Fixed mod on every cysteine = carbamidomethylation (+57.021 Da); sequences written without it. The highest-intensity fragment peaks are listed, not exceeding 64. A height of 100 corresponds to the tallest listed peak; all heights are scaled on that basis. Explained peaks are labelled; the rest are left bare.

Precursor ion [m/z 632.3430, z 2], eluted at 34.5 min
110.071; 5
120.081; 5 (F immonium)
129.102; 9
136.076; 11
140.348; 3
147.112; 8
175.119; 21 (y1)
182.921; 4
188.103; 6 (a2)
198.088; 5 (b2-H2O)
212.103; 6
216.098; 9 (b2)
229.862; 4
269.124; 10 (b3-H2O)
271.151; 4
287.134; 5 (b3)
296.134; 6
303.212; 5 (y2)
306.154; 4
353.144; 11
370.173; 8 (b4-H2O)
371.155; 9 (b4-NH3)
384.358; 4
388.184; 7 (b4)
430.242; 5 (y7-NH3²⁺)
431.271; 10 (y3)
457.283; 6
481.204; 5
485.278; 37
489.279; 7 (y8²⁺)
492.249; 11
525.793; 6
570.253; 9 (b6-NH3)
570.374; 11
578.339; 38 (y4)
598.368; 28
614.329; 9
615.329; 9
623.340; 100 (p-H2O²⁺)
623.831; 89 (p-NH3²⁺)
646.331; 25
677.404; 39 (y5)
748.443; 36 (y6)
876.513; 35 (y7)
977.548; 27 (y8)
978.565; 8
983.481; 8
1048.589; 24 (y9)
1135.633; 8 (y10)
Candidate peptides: {"QSATQAVFQKR": "secure"}
Modified residues: none
Molecular formula: C54H90N18O17
Precursor mass error: -1.3 ppm
Protein: Geranylgeranyl transferase type-2 subunit alpha (RABGGTA, Q92696)
Protein positions: 29-39
Species: Homo sapiens
Measured neutral mass: 1262.671 Da

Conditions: The sample was prepared from Homo sapiens. Fragmentation technique: HCD.